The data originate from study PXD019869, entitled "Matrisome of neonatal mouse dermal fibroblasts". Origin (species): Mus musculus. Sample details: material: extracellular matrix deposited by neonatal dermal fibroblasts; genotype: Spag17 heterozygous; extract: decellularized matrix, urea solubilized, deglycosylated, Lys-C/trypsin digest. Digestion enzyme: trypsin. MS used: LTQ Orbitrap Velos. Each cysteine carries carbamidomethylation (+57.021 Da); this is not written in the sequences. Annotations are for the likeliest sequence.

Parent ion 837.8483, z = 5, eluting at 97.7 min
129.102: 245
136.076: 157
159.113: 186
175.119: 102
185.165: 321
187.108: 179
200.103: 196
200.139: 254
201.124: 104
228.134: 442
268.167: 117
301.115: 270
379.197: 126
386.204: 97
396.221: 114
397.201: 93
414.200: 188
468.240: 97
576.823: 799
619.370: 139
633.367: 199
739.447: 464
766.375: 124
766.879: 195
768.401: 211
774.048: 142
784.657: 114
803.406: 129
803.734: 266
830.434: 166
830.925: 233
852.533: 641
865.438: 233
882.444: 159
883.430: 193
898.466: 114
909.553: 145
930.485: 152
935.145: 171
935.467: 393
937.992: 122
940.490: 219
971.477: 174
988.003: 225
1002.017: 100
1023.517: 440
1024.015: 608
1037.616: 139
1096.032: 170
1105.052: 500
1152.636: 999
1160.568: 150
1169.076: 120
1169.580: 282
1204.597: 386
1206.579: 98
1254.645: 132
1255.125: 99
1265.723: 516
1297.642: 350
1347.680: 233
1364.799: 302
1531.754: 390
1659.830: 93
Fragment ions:
ion	m/z
y1	175.119
y6	768.401
y7	882.444
y12	1531.754
y12^2+	766.375
y13	1659.830
y13^2+	830.434
y15^2+	930.485
y16^2+	988.003
y17^2+	1023.517
y18^2+	1105.052
y19^2+	1169.076
y20^2+	1204.597
y20^3+	803.406
y22^2+	1297.642
y22^3+	865.438
y23^3+	898.466
b6	739.447
b7	852.533
b8	909.553
b9	1037.616
b10	1152.636
b10^2+	576.823
b11	1265.723
b11^2+	633.367
b12	1364.799
y18-H2O^2+	1096.032
y19-NH3^2+	1160.568
a2	185.165
internal-VS-CO	159.113
internal-VS	187.108
internal-AQ	200.103
internal-VQ-CO	200.139
internal-TV	201.124
internal-VQ	228.134
internal-GQD	301.115
internal-SVAQ	386.204
internal-IGQD	414.200
imm Y	136.076
y12^2+ 13C	766.879
y20^3+ 13C	803.734
y17^2+ 13C	1024.015
y19^2+ 13C	1169.580
Best hit: VIQRLEIGQDLVQVSVAQYADTVKPEFYLNSYTNKR
Conf.: firm, 98%
PTMs: none | Elemental formula: C188H298N50O58 | Intensity explained: 78% | Bond coverage: 20 of 35 | Measured neutral mass: 4184.205 Da